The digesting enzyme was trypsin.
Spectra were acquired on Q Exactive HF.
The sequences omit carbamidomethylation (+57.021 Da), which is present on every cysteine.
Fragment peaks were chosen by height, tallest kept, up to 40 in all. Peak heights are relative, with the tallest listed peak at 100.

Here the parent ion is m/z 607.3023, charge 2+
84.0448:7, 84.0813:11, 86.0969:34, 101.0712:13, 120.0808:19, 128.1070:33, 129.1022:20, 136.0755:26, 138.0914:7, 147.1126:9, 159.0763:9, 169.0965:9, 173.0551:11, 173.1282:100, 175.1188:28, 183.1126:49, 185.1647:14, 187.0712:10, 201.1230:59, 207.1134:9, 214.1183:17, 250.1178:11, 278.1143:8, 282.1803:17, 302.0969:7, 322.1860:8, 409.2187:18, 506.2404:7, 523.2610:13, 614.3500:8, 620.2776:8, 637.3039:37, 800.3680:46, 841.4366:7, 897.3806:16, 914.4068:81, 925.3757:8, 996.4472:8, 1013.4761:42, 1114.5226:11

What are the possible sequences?
VTVNYNNSFR (99%)

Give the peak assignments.
ion	m/z
a2	173.1282
y7	914.4068
b2	201.1230
b2-H2O	183.1126
y6	800.3680
y8	1013.4761
y5	637.3039
y1	175.1188
Imm-Y	136.0755
Imm-F	120.0808
y3	409.2187
b3-H2O	282.1803
internal VN	214.1183
y7-NH3	897.3806
y4	523.2610
internal NY-CO	250.1178
y9	1114.5226
internal NY	278.1143
y5-NH3	620.2776
y2	322.1860
y8-NH3	996.4472
y4-NH3	506.2404

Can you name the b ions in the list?
b2.